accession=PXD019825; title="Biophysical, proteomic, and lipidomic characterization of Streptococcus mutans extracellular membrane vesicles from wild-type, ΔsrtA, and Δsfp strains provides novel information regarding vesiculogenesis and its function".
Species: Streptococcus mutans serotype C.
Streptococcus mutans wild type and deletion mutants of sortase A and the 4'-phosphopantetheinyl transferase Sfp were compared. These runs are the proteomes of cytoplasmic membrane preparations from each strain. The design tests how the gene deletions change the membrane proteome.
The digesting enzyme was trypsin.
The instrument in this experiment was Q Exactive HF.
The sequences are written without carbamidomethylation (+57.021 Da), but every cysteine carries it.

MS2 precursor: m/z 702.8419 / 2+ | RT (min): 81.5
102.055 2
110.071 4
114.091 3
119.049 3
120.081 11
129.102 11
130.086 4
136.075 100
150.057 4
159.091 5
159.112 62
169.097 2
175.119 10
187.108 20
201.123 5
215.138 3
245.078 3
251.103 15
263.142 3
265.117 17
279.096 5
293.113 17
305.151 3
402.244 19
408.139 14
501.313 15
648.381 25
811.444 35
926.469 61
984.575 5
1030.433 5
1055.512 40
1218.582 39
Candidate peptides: {"SVYEDYFVNIR": "almost certain"}
Molecular formula: C65H93N15O20 | Precursor error: -2.1 ppm | From protein: Protein translocase subunit SecY (secY, A0AAX1K0Z6) | Position in protein: 198-208 | Taxon: Streptococcus mutans
Fragment matches: [(102.06, "imm(E)"), (120.08, "imm(F)"), (136.08, "imm(Y)"), (159.11, "a2"), (169.10, "b2-H2O"), (175.12, "y1"), (187.11, "b2"), (245.08, "internal ED"), (251.10, "internal DY-CO"), (265.12, "internal YE-CO"), (279.10, "internal DY"), (293.11, "internal YE"), (402.24, "y3"), (408.14, "internal YED"), (501.31, "y4"), (648.38, "y5"), (811.44, "y6"), (926.47, "y7"), (1055.51, "y8"), (1218.58, "y9")]